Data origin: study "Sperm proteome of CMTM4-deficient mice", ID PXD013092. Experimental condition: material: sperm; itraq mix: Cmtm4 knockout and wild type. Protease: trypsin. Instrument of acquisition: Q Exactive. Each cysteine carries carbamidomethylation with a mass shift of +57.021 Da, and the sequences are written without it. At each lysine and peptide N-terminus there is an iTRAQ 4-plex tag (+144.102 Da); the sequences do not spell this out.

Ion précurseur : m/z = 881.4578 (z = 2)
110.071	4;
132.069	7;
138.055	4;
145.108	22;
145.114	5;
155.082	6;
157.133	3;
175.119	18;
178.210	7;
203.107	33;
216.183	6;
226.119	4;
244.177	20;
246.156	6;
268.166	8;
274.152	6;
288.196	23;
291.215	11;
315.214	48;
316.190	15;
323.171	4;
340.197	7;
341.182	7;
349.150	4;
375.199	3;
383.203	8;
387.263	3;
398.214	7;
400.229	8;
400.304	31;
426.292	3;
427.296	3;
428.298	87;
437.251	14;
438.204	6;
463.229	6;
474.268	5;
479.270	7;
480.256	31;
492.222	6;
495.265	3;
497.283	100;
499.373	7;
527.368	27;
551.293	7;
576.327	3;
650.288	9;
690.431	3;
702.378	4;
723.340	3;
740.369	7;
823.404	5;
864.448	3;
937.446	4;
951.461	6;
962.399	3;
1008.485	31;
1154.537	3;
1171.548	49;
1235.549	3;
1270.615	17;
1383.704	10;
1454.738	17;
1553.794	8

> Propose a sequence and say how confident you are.
  VALVYGQM[Oxidation]NEPPGAR: 0.99

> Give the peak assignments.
[(145.108, "whole tag"), (155.082, "int(PG)"), (175.119, "y_1+"), (216.183, "a_1+"), (226.119, "int(PGA)"), (244.177, "b_1+"), (246.156, "y_2+"), (315.214, "b_2+"), (323.171, "int(PPGA)"), (349.150, "int(YGQ)"), (383.203, "y_4-NH3+"), (400.229, "y_4+"), (400.304, "a_3+"), (428.298, "b_3+"), (480.256, "y_5-NH3+"), (497.283, "y_5+"), (499.373, "a_4+"), (527.368, "b_4+"), (690.431, "b_5+"), (723.340, "y_7-NH3+"), (740.369, "y_7+"), (823.404, "y_8-CH4SO+"), (951.461, "y_9-CH4SO+"), (1008.485, "y_10-CH4SO+"), (1171.548, "y_11-CH4SO+"), (1235.549, "y_11+"), (1270.615, "y_12-CH4SO+"), (1383.704, "y_13-CH4SO+"), (1454.738, "y_14-CH4SO+")]

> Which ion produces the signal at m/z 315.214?
Peak at m/z 315.214, assigned b_2+: the first 2 residues (VA), charge 1+.

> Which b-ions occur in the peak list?
b1, b2, b3, b4 and b5.

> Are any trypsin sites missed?
None present.